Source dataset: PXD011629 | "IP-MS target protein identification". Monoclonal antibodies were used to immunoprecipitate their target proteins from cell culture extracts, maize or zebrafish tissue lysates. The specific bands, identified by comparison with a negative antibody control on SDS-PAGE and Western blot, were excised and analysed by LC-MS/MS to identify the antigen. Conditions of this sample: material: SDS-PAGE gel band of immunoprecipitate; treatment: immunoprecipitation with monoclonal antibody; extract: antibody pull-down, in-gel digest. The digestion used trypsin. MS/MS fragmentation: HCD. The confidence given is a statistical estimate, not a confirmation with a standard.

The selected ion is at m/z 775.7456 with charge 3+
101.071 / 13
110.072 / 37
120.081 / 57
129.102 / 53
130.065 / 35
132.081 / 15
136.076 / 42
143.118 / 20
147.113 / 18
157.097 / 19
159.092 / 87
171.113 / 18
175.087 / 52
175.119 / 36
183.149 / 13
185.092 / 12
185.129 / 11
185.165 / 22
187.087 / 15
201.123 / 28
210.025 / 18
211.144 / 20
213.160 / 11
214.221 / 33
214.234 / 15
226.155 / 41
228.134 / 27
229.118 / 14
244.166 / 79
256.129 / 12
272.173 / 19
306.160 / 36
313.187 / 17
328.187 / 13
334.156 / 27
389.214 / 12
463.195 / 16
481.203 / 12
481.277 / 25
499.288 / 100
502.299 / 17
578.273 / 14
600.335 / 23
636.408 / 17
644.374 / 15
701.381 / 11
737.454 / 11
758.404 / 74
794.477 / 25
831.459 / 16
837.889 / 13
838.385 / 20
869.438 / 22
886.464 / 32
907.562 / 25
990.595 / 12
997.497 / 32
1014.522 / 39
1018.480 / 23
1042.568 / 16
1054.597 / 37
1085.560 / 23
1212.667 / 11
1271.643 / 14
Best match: SPKPLLTGLM[Oxidation]WAQQGTTPGTPK [0.99]
Modifications: oxidation on M10 | Error: -2.1 ppm | Matched intensity: 57% | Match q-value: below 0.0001 | From protein: Mannosyl-oligosaccharide glucosidase (MOGS, Q13724) | Position in protein: 111-132 | Species: Homo sapiens | Stretches of unproven order: S1-P2, P4-L6, P18-T20
Explained peaks: 499.288 -> y5 | 159.092 -> Imm-W | 244.166 -> y2 | 758.404 -> y8 | 129.102 -> y1-H2O | 226.155 -> y2-H2O | 1014.522 -> y10 | 1054.597 -> b10 | 886.464 -> y9 | 997.497 -> y10-NH3 | 794.477 -> b8 | 907.562 -> b9 | 481.277 -> y5-H2O | 1085.560 -> y11 | 600.335 -> y6 | 869.438 -> y9-NH3 | 211.144 -> internal PL | 143.118 -> internal GL-CO | 157.097 -> b3^2 | 147.113 -> y1 | 171.113 -> internal GL | 313.187 -> b3 | 636.408 -> b6 | 1271.643 -> y12 | 183.149 -> internal PL-CO | 101.071 -> Imm-Q | 328.187 -> y3-NH3 | 990.595 -> b10-CH4SO | 185.092 -> b2 | 256.129 -> internal TPG | 737.454 -> b7 | 701.381 -> y7